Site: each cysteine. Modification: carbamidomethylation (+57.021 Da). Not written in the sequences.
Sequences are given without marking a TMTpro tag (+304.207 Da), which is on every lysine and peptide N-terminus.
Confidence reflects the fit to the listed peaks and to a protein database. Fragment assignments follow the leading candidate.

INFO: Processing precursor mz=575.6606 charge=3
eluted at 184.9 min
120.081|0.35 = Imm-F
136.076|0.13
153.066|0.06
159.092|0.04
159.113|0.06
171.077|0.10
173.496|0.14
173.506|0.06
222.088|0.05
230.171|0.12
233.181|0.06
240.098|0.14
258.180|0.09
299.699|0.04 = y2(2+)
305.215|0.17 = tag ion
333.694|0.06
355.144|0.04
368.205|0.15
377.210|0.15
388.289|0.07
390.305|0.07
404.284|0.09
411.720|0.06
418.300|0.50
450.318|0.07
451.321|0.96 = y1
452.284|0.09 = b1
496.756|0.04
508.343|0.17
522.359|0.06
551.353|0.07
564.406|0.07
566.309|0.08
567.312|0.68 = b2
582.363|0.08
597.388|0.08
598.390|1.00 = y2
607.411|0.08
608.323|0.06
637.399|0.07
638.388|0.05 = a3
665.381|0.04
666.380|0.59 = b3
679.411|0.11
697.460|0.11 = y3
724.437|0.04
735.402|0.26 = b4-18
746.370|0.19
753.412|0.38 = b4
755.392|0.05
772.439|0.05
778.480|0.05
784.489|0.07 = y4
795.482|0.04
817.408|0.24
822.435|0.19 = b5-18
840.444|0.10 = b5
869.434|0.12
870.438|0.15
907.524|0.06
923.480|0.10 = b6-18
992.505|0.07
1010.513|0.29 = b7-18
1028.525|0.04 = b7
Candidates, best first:
1) FDVSSTSVFK, high, 99%
Calculated monoisotopic mass: 1723.9642 Da | Precursor error: -2.4 ppm | Matched intensity: 56% | Backbone bonds with an ion: 9 of 9 | Species: Mus musculus | Observed mass: 1723.960 Da
Probably co-isolated: DSTFNVFVGK, 3+, precursor 574.66. Ions: 508.343 -> y2; 607.411 -> y3; 608.323 -> b3; 755.392 -> b4; 869.434 -> b5

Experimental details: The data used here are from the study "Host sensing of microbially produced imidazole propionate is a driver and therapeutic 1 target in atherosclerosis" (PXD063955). The analysed material came from Mus musculus. Cells lysed in 2% SDS/TCEP buffer with protease and phosphatase inhibitors, boiled, clarified; protein digested and analysed by LC-MS/MS on an Orbitrap Fusion, likely isobaric-labelled multiplexes with peptide fractions. Proteins were cut into peptides with trypsin. The instrument in this experiment was Orbitrap Fusion; ions were fragmented by HCD.